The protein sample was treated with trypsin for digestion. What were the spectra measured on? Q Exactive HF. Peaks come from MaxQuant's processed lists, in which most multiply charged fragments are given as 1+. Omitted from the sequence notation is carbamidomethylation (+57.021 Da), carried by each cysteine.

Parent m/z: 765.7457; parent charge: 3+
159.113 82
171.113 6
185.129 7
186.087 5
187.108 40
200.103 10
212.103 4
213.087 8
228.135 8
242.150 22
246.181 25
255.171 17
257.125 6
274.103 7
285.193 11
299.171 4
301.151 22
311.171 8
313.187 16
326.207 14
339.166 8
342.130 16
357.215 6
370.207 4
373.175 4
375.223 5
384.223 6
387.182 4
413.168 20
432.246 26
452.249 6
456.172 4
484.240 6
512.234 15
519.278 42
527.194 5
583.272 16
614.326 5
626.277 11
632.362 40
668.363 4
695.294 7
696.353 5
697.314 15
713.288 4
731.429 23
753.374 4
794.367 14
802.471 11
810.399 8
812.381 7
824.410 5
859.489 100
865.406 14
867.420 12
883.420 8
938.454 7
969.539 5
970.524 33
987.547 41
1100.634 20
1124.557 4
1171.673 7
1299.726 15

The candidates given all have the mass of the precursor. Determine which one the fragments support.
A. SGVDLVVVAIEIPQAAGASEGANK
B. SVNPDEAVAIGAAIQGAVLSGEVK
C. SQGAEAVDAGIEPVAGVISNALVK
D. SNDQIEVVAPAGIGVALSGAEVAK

Option B: SVNPDEAVAIGAAIQGAVLSGEVK. Matched b and y ions stand at 0 for A, 17 for B, 1 for C and 3 for D.

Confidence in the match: 0.99
Annotation: 159.11 is a2 | 171.11 is AV internal | 185.13 is AI internal | 186.09 is QG internal | 187.11 is b2 | 200.10 is GAA internal | 212.10 is NP internal | 213.09 is PD internal | 228.14 is GAV internal | 242.15 is IQ internal | 246.18 is y2 | 257.13 is QGA internal | 274.10 is SGE internal | 299.17 is IQG internal | 301.15 is b3 | 311.17 is VNP internal | 313.19 is AIQ internal | 342.13 is PDE internal | 357.22 is y3-H2O | 370.21 is AIQG internal | 373.18 is SGEV internal | 375.22 is y3 | 384.22 is AAIQ internal | 413.17 is PDEA internal | 432.25 is y4 | 456.17 is NPDE internal | 512.23 is PDEAV internal | 519.28 is y5 | 583.27 is PDEAVA internal | 632.36 is y6 | 695.29 is b7-H2O | 731.43 is y7 | 794.37 is b8-H2O | 802.47 is y8 | 812.38 is b8 | 859.49 is y9 | 865.41 is b9-H2O | 883.42 is b9 | 969.54 is y10-H2O | 970.52 is y10-NH3 | 987.55 is y10 | 1100.63 is y11 | 1124.56 is b12 | 1171.67 is y12 | 1299.73 is y14